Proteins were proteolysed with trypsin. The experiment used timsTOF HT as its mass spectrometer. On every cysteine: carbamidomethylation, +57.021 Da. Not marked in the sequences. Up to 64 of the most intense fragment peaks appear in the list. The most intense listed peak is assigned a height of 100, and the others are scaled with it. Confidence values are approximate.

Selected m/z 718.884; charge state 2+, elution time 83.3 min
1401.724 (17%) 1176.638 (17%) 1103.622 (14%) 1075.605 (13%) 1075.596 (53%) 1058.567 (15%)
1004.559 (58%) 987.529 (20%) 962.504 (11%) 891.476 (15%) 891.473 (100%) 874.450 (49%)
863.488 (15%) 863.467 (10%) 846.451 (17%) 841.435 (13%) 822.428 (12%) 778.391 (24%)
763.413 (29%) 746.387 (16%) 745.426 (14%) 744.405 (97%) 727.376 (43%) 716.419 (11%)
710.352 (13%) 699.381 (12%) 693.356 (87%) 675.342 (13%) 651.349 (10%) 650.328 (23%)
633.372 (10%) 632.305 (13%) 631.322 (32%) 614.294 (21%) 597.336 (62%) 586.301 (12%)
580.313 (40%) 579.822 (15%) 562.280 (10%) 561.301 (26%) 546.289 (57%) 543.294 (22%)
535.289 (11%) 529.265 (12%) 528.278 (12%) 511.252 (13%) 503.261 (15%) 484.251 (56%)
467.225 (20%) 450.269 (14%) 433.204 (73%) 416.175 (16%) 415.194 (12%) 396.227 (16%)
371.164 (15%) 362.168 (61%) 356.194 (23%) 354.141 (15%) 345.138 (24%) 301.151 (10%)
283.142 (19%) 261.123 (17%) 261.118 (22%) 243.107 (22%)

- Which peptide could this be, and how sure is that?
  IQNQLFFIATQN
Confidence: 0.99

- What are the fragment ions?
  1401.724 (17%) [?] 1176.638 (17%) [b10] 1103.622 (14%) [?] 1075.605 (13%) [?] 1075.596 (53%) [b9] 1058.567 (15%) [b9-NH3]
1004.559 (58%) [b8] 987.529 (20%) [b8-NH3] 962.504 (11%) [?] 891.476 (15%) [?] 891.473 (100%) [b7] 874.450 (49%) [b7-NH3]
863.488 (15%) [?] 863.467 (10%) [?] 846.451 (17%) [?] 841.435 (13%) [?] 822.428 (12%) [?] 778.391 (24%) [?]
763.413 (29%) [?] 746.387 (16%) [?] 745.426 (14%) [?] 744.405 (97%) [b6] 727.376 (43%) [b6-NH3] 716.419 (11%) [?]
710.352 (13%) [?] 699.381 (12%) [?] 693.356 (87%) [y6] 675.342 (13%) [y6-H2O] 651.349 (10%) [?] 650.328 (23%) [?]
633.372 (10%) [?] 632.305 (13%) [?] 631.322 (32%) [?] 614.294 (21%) [?] 597.336 (62%) [b5] 586.301 (12%) [?]
580.313 (40%) [b5-NH3] 579.822 (15%) [?] 562.280 (10%) [?] 561.301 (26%) [?] 546.289 (57%) [y5] 543.294 (22%) [?]
535.289 (11%) [?] 529.265 (12%) [y5-NH3] 528.278 (12%) [y5-H2O] 511.252 (13%) [?] 503.261 (15%) [int NQLF] 484.251 (56%) [b4]
467.225 (20%) [b4-NH3] 450.269 (14%) [?] 433.204 (73%) [y4] 416.175 (16%) [y4-NH3] 415.194 (12%) [y4-H2O] 396.227 (16%) [?]
371.164 (15%) [?] 362.168 (61%) [y3] 356.194 (23%) [b3] 354.141 (15%) [?] 345.138 (24%) [y3-NH3] 301.151 (10%) [int ATQ]
283.142 (19%) [int ATQ-H2O] 261.123 (17%) [?] 261.118 (22%) [y2] 243.107 (22%) [y2-H2O]

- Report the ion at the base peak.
  The peak at m/z 891.473 comes from b7, that is, the first 7 residues (IQNQLFF), charge 1+.

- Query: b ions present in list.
  b3, b4, b5, b6, b7, b8, b9 and b10.